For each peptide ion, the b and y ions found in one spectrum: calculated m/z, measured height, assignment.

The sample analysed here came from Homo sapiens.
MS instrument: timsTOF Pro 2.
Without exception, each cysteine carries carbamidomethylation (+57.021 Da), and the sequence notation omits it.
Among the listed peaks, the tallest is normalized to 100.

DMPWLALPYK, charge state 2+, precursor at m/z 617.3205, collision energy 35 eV
407.23	100	y(3)
520.31	67	y(4)
591.35	59	y(5)
643.29	11	b(5)
704.43	91	y(6)
890.51	91	y(7)
987.57	39	y(8)

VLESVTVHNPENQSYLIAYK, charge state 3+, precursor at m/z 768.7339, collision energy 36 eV
381.21	70	y(3)
607.38	36	y(5)
660.33	89	b(12)(2+)
724.36	68	b(13)(2+)
770.44	65	y(6)
788.89	59	y(13)(2+)
849.41	100	b(15)(2+)
938.48	31	y(16)(2+)
979.52	54	b(9)
982.00	99	y(17)(2+)
985.54	46	y(8)
1046.52	87	y(18)(2+)
1103.06	62	y(19)(2+)
1325.67	24	y(11)
1447.72	35	b(13)

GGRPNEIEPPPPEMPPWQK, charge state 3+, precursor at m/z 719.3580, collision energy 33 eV
306.15	24	b(6)(2+)
427.21	53	b(8)(2+)
475.74	41	b(9)(2+)
482.25	11	b(5)
506.75	25	y(8)(2+)
524.26	56	b(10)(2+)
555.28	44	y(9)(2+)
558.30	18	y(4)
572.79	38	b(11)(2+)
603.80	87	y(10)(2+)
611.29	51	b(6)
652.33	51	y(11)(2+)
655.36	32	y(5)
724.37	37	b(7)
786.40	15	y(6)
853.42	100	b(8)
915.44	15	y(7)
950.47	22	b(9)
1012.49	17	y(8)
1047.52	15	b(10)
1109.54	26	y(9)
1144.57	21	b(11)
1206.60	22	y(10)
1303.65	15	y(11)
1432.69	22	y(12)

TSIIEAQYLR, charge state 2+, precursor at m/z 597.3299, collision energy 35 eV
302.17	19	b(3)
415.26	17	b(4)
451.27	21	y(3)
544.30	7	b(5)
579.32	16	y(4)
650.36	100	y(5)
779.40	15	y(6)
892.49	62	y(7)
1005.57	25	y(8)
1092.60	7	y(9)

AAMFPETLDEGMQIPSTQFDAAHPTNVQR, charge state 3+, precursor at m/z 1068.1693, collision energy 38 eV
274.12	100	b(3)
421.19	54	b(4)
748.33	43	b(7)
834.91	76	y(15)(2+)
861.42	41	b(8)
955.48	22	y(17)(2+)
993.52	57	y(9)
1162.51	61	b(11)
1171.55	75	y(21)(2+)
1228.09	94	y(22)(2+)
1343.13	59	y(24)(2+)
1391.66	73	y(25)(2+)
1534.69	52	b(14)